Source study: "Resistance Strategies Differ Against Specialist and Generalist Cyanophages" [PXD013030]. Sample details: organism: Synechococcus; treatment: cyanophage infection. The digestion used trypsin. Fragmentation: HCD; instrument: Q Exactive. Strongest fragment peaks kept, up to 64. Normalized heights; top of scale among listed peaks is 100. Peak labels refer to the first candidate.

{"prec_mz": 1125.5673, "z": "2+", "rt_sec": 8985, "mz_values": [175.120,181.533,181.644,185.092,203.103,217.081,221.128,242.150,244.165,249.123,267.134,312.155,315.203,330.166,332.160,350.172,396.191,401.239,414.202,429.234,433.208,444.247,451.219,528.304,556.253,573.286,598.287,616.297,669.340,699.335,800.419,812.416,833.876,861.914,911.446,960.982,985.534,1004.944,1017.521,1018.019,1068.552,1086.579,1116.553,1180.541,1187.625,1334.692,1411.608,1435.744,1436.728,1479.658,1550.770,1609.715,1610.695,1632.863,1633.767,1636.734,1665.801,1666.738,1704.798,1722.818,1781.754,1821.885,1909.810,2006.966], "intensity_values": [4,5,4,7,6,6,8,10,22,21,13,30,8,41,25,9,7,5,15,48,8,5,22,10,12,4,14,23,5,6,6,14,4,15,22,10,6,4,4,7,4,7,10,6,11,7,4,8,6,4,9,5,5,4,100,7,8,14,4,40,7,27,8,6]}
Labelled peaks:
429.234 b_4
330.166 b_3
1722.818 y_15
312.155 b_3-H2O
1821.885 y_16
332.160 internal TFT-H2O
451.219 internal TFTT
911.446 y_16²⁺
244.165 y_2
249.123 internal TF
861.914 y_15²⁺
1187.625 y_10
960.982 y_17²⁺
1116.553 prec-H2O²⁺
528.304 b_5
1550.770 y_13
350.172 internal TFT
315.203 y_3
1665.801 y_14
1435.744 y_12
221.128 internal TF-CO
185.092 internal TT-H2O
1334.692 y_11
1018.019 y_18²⁺ 13C
1086.579 y_9
2006.966 b_18
217.081 b_2
800.419 y_7
203.103 internal TT
985.534 y_8
444.247 y_4
401.239 a_4
669.340 y_6-NH3
1704.798 y_15-H2O
1017.521 y_18²⁺
573.286 y_5
Rank 1: DTLVVGDDTFTTK[+57.0215]NLEEAPK
Estimated confidence: fairly confident
Molecular formula: C97H156N24O37
Monoisotopic mass: 2249.1063 Da
Mass error: +6.1 ppm
Matched intensity: 61%
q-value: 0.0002